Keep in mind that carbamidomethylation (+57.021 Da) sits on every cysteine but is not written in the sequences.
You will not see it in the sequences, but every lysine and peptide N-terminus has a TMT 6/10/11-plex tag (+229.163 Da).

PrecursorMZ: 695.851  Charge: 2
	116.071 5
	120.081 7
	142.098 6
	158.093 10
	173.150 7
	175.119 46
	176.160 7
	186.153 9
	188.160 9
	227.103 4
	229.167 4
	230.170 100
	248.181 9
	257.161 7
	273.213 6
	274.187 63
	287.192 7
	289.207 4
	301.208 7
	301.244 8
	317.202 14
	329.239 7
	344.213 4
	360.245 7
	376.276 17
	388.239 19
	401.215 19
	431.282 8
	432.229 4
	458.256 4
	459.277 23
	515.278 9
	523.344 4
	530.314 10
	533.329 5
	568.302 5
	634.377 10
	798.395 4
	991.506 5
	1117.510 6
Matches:
- GGGGGPGEGFDVR [0.99]
Chemical formula: C56[13C]4H92N17[15N]O20
Bond coverage: 7 of 12
Precursor neutral mass: 1389.687 Da
Residues the ladder does not order: P6-E8, G9-D11
Peaks accounted for:
m/z 230.170: whole tag
m/z 274.187: y2
m/z 175.119: y1
m/z 158.093: y1-NH3
m/z 515.278: b5
m/z 257.161: y2-NH3
m/z 287.192: b1
m/z 120.081: immonium F
m/z 1117.510: b11
m/z 344.213: b2
m/z 798.395: b8
m/z 458.256: b4

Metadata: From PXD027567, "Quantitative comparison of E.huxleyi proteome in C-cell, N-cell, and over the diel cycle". Species of origin: Emiliania huxleyi. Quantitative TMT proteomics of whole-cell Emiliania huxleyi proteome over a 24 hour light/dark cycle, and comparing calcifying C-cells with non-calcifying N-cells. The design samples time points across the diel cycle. Protease used: trypsin. How were the spectra acquired? On Q Exactive HF, using HCD.